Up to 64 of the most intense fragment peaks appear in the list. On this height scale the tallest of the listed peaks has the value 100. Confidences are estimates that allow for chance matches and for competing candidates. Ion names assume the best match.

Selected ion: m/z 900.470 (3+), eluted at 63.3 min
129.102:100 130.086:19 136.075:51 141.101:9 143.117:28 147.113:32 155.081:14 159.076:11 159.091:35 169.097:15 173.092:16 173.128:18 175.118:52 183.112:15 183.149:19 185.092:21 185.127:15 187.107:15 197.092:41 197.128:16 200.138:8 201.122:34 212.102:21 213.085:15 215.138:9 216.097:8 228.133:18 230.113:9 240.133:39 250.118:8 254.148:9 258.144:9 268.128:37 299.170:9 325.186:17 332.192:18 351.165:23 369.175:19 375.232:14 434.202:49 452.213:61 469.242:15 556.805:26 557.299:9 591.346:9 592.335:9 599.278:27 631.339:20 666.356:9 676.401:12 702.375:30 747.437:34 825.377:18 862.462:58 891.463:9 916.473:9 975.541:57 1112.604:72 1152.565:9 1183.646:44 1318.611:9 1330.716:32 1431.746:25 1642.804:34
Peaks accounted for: 129.102 = y1-H2O, 130.086 = y1-NH3, 147.113 = y1, 159.091 = immonium W, 200.138 = y2-H2O, 201.122 = y2-NH3, 212.102 = internal SAA-H2O, 228.133 = internal VAG, 230.113 = internal SAA, 240.133 = b3-H2O, 258.144 = b3, 325.186 = internal PNI, 332.192 = y3, 469.242 = b6-H2O, 631.339 = y6, 702.375 = y7, 916.473 = y9, 1318.611 = y12, 1642.804 = y15
Best match: GSLSAAIVTEKPNISWEDVAGLENAK
ID confidence: 0.90
PTMs: none; Matched intensity: 31%; Bonds covered: 8 of 25; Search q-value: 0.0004; From protein: vesicle-fusing ATPase (PHATRDRAFT_30898, B7GCY6); Organism: Phaeodactylum tricornutum; Neutral mass: 2698.388 Da; Residues whose order the peaks leave open: G1-L3, S4-K11, P12-I14, S15-E17, D18-V19, G21-E23, N24-A25

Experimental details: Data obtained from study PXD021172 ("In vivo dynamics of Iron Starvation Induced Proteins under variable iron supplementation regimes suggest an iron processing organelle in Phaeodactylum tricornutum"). The origin of the sample is Phaeodactylum tricornutum. Sample conditions: material: cells. Digestion protease: trypsin. The mass spectrometer was Q Exactive Plus.